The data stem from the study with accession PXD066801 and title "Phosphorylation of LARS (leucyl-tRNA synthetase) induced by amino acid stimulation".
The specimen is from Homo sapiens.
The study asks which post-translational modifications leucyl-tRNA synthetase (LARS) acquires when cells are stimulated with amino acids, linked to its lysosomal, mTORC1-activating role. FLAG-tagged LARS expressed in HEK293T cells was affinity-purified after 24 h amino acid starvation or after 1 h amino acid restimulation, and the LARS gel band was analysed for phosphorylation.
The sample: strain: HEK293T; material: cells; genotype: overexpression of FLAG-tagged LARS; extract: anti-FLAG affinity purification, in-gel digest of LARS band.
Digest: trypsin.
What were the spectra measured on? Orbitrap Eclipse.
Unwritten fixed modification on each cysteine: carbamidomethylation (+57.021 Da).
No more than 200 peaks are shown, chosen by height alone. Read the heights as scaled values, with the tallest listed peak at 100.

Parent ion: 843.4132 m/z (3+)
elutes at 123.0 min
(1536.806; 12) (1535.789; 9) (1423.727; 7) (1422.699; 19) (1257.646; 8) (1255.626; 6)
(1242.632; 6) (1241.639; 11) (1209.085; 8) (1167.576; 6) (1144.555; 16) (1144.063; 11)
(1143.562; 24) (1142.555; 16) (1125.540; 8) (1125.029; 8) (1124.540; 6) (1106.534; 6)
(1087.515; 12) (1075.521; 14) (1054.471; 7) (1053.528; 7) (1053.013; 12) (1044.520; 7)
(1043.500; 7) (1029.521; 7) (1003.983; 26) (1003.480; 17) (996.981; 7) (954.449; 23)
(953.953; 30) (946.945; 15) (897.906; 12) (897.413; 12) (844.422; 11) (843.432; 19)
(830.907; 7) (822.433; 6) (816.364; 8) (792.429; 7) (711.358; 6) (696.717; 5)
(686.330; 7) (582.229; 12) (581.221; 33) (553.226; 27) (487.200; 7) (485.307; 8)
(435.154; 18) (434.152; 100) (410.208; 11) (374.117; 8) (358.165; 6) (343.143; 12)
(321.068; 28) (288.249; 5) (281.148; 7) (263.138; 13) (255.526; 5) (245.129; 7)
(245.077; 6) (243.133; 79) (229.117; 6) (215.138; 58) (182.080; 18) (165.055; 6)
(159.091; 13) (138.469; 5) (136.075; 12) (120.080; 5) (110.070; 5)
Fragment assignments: Imm-H at 110.07 | Imm-F at 120.08 | Imm-Y at 136.08 | y(1)+ at 182.08 | a(2)+ at 215.14 | b(2)+ at 243.13 | y(2)-H2O+ at 263.14 | y(2)+ at 281.15 | int. DEE at 374.12 | int. EIDE at 487.20 | b(9)+ at 1106.53 | b(19)++ at 1124.54 | y(19)++ at 1143.56 | y(19)++ M+1 at 1144.06 | y(19)++ M+2 at 1144.56 | y(12)+ at 1422.70 | y(13)+ at 1535.79
Best hit: LEIDEETYLSSFKPHLMDVVY
Confidence: 0.85
Not ruled out: none of these - 0.15
Mods: none
Calculated mass: 2527.2192 Da
Share of listed intensity explained: 30%
Protein: Exosome RNA helicase MTR4 (MTREX, P42285)
Position in protein: 951-971
Measured neutral mass: 2527.218 Da
Cleavage: one end was not made by the enzyme